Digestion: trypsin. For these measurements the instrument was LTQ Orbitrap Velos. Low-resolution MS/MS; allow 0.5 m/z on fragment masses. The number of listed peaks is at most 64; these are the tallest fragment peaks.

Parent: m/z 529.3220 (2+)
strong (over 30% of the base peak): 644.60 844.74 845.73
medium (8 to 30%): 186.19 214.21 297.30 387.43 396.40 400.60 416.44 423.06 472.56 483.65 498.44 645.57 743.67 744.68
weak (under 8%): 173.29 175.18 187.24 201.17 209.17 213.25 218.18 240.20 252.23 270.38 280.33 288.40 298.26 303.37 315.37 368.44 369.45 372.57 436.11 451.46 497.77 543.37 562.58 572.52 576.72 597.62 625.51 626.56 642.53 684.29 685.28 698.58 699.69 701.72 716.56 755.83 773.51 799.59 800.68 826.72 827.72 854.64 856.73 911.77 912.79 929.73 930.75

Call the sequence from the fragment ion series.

The precursor appears at m/z 529.3220 with charge 2+; its neutral mass is 1056.629 Da.

y series, C-terminal end first, starting from the mass of water plus a proton (19.018):
y2 303.37: +284.35 = a gap that fits F + H, or H + M(+15.99), or K/Q + R (order open)
y3 416.44: +113.07 = L/I
y5 644.60: +228.16 = a gap that fits D + L/I, or E + V, or M + P, or N + N (order open)
y6 743.67: +99.07 = V
y7 844.74: +101.07 = T
Subtract the last y ion from the whole peptide (MH+): 212.90 = a gap that fits G + R, or N + V (order open)

b ladder from the N-terminus, baseline proton = 1.007:
b2 214.21: +213.20 = a gap that fits G + R, or N + V (order open)
b3 315.37: +101.16 = T
b5 543.37: +228.00 = a gap that fits D + L/I, or E + V, or M + P, or N + N (order open)
b6 642.53: +99.16 = V
b8 911.77: +269.24 = a gap that fits L/I + R (order open)
Whole peptide (MH+, less water) minus the last b ion: 127.86 = K/Q

From b 543.37, y 644.60 and the neutral mass: 129.33 = E
From b 911.77, y 303.37 and the neutral mass: 156.50 = R

That gives (213.20 Da)TVEVLR(K/Q); these steps do not settle the rest. Each L may be isoleucine.

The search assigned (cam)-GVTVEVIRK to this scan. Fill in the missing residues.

(cam)-GV accounts for the 213.20 gap (calc. 213.111).
Its calculated mass is 1056.629 Da, and the precursor gives 1056.629.

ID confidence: high, 85%
Marked peaks: 303.37 = y2, 416.44 = y3, 644.60 = y5, 743.67 = y6, 844.74 = y7, 423.06 = y7++, 472.56 = y8++, 214.21 = b2, 315.37 = b3, 543.37 = b5, 642.53 = b6, 911.77 = b8, 498.44 = y4-NH3, 626.56 = y5-H2O, 826.72 = y7-H2O, 297.30 = b3-H2O, 396.40 = b4-H2O, 186.19 = a2, 645.57 = y5 13C, 744.68 = y6 13C, 845.73 = y7 13C